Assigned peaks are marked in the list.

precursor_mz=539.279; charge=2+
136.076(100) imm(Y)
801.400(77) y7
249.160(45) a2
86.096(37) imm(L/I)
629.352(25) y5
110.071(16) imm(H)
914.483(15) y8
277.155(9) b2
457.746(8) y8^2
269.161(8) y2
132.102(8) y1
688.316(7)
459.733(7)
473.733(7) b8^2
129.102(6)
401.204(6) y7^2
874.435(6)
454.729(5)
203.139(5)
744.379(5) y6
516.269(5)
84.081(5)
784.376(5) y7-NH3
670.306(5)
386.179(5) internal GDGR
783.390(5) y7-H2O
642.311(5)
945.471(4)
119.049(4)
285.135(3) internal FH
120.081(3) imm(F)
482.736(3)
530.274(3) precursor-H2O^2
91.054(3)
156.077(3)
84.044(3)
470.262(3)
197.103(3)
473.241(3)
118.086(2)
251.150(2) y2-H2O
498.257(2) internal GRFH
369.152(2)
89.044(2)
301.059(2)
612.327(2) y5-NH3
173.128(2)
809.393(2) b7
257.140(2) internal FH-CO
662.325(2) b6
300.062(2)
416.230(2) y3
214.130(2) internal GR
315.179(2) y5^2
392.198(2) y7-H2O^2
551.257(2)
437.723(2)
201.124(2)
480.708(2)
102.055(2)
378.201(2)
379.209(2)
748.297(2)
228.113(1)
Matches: {"YLGDGRFHL": "very high, 99%"}
PTMs: none | Chemical formula: C50H72N14O13 | Share of listed intensity explained: 79% | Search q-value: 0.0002 | Neutral mass: 1076.543 Da | Residues the ladder does not order: G5-R6

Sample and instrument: Species of origin: Homo sapiens. Take into account that no protease digestion was applied to these peptides. Peptides were fragmented with HCD and the spectra were recorded on Orbitrap Fusion.